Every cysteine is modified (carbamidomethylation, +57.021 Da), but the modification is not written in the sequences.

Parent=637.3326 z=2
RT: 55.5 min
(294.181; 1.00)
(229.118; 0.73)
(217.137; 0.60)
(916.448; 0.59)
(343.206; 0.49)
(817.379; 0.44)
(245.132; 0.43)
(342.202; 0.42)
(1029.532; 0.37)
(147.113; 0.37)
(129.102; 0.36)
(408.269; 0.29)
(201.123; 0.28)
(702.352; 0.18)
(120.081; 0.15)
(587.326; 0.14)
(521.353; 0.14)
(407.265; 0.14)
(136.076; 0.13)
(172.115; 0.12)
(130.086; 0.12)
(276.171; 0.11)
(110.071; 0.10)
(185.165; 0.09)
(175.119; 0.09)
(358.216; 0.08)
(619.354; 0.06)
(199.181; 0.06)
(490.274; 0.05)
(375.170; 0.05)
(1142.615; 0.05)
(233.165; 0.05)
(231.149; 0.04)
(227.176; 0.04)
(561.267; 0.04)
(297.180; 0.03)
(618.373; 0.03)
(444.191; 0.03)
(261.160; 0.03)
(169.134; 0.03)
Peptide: MLIVDDQNGIR
Assignment confidence: 99%
Calculated mass: 1272.6496 Da | Precursor error: +0.8 ppm | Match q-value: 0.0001 | Protein match: Stage 0 sporulation protein A homolog (GQ588_14435, A0A857DLS0) | Residues: 4-14
Fragment ions: 217.137 = a2 | 916.448 = y8 | 817.379 = y7 | 245.132 = b2 | 1029.532 = y9 | 702.352 = y6 | 587.326 = y5 | 175.119 = y1 | 358.216 = b3 | 1142.615 = y10

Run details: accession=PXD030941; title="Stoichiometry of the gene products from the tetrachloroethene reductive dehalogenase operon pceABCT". Sample species: Dehalobacter restrictus. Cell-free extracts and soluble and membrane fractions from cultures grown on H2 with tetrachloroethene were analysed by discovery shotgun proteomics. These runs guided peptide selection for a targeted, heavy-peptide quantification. The proteins were cleaved with trypsin. Spectra were recorded on Orbitrap Exploris 480 using HCD fragmentation.